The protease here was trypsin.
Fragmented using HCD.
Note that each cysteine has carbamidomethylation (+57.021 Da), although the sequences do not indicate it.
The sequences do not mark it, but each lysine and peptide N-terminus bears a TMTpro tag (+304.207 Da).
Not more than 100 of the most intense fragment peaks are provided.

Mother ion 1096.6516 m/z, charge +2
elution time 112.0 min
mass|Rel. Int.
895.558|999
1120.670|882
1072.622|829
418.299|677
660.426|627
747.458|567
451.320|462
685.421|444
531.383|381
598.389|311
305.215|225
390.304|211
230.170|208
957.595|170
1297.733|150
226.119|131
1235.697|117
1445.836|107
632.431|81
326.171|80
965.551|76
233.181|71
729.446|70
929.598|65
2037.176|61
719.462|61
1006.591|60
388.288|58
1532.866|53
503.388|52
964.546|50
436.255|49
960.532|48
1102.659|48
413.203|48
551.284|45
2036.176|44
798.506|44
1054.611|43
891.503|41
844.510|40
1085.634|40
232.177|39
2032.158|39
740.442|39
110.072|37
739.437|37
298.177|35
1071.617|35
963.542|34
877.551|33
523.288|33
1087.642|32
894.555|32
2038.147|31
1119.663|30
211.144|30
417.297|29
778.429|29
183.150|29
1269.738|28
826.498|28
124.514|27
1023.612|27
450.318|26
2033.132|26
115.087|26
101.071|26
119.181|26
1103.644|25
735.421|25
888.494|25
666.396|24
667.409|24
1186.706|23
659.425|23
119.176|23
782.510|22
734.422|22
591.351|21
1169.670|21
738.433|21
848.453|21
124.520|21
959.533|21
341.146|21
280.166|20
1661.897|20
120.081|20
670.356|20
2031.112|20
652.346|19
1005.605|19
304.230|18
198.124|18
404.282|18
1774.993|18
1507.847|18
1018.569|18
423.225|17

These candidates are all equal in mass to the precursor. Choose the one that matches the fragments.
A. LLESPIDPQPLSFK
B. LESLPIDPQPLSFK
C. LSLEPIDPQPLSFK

A, namely LLESPIDPQPLSFK.

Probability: 0.99
Annotated peaks:
* 451.320 = y1
* 598.389 = y2
* 685.421 = y3
* 798.506 = y4
* 895.558 = y5
* 1023.612 = y6
* 1120.670 = y7
* 1235.697 = y8
* 1445.836 = y10
* 1532.866 = y11
* 1661.897 = y12
* 1774.993 = y13
* 418.299 = b1
* 531.383 = b2
* 660.426 = b3
* 747.458 = b4
* 844.510 = b5
* 957.595 = b6
* 1072.622 = b7
* 1169.670 = b8
* 1297.733 = b9
* 667.409 = y3-H2O
* 877.551 = y5-H2O
* 1005.605 = y6-H2O
* 1006.591 = y6-NH3
* 1102.659 = y7-H2O
* 1103.644 = y7-NH3
* 729.446 = b4-H2O
* 826.498 = b5-H2O
* 1054.611 = b7-H2O
* 390.304 = a1
* 503.388 = a2
* 632.431 = a3
* 719.462 = a4
* 929.598 = a6
* 1269.738 = a9
* 1087.642 = precursor-H2O++
* 183.150 = internal PI-CO
* 198.124 = internal PQ-CO
* 211.144 = internal PI
* 226.119 = internal PQ
* 280.166 = internal SPI-H2O
* 298.177 = internal SPI
* 326.171 = internal PID
* 341.146 = internal DPQ
* 413.203 = internal SPID
* 423.225 = internal PIDP
* 436.255 = internal PQPL
* 523.288 = internal PQPLS
* 551.284 = internal PIDPQ
* 670.356 = internal PQPLSF
* 101.071 = Q immonium
* 120.081 = F immonium
* 305.215 = whole tag